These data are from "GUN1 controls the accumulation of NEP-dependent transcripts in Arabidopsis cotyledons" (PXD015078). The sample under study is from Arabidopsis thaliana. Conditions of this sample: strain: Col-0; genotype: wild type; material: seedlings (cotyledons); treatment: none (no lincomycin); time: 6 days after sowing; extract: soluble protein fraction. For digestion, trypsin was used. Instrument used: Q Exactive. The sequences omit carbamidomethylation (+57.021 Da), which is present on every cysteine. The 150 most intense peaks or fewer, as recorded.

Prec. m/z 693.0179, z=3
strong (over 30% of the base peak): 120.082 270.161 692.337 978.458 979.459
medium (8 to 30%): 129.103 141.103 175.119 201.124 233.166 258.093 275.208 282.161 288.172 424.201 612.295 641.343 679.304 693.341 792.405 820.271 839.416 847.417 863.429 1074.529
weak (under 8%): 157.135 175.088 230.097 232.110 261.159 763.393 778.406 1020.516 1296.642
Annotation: imm(F) at 120.082 | y1-H2O at 129.103 | a2 at 141.103 | int(FL-CO) at 233.166 | int(FL) at 261.159 | y2 at 275.208 | b6 at 612.295 | y5 at 679.304 | y6 at 792.405 | b8 at 839.416 | y14²⁺ at 847.417 | y7 at 863.429 | y8 at 978.458 | y8+i at 979.459 | y9-NH3 at 1074.529
Sequences that fit:
#1 APSQEVLNFLDALCEDKK (90%)
Modifications: only the fixed ones; Chemical formula: C90H145N23O31S; Mass error: +5.8 ppm; Share of listed intensity explained: 58%; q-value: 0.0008; Source protein: Probable alpha,alpha-trehalose-phosphate synthase [UDP-forming] 7 (TPS7, Q9LMI0); Observed mass: 2076.032 Da; Order not fixed by the main ion series: A1-Q4, E5-V6, L7-N8, F9-L10, C14-D16